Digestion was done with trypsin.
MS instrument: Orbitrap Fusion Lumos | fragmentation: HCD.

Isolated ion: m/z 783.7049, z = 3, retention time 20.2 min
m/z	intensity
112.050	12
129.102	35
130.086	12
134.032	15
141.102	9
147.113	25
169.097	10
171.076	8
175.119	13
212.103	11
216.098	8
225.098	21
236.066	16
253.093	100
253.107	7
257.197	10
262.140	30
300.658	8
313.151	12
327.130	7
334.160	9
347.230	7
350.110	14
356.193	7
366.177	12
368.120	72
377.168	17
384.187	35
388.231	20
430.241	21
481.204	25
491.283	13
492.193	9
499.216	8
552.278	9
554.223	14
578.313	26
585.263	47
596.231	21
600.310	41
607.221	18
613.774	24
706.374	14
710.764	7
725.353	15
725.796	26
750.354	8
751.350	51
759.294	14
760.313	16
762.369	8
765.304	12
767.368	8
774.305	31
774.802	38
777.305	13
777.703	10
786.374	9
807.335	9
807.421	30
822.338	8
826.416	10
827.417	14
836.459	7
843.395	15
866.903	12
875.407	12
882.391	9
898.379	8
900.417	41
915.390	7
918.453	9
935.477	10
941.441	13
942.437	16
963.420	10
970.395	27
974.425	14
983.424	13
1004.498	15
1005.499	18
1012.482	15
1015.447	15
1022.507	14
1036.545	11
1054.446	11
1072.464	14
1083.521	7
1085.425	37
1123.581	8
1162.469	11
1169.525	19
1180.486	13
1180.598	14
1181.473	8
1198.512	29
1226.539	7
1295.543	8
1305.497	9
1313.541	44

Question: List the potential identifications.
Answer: KKPAPDAQAESGPGDGGGEPDGGVR
Probability: 99%

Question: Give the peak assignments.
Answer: 129.102 = b2++; 175.119 = y1; 212.103 = int. GPG; 257.197 = b2; 300.658 = y6++; 327.130 = int. GPGD; 388.231 = y4; 499.216 = y11-H2O++; 585.263 = y13++; 600.310 = y6; 613.774 = y14++; 725.353 = b15++; 777.703 = parent-H2O+++; 786.374 = y8; 836.459 = b8; 843.395 = y9; 875.407 = b19++; 900.417 = y10; 1015.447 = y11; 1036.545 = b10; 1054.446 = y12-H2O; 1072.464 = y12; 1123.581 = b11; 1169.525 = y13; 1180.598 = b12; 1226.539 = y14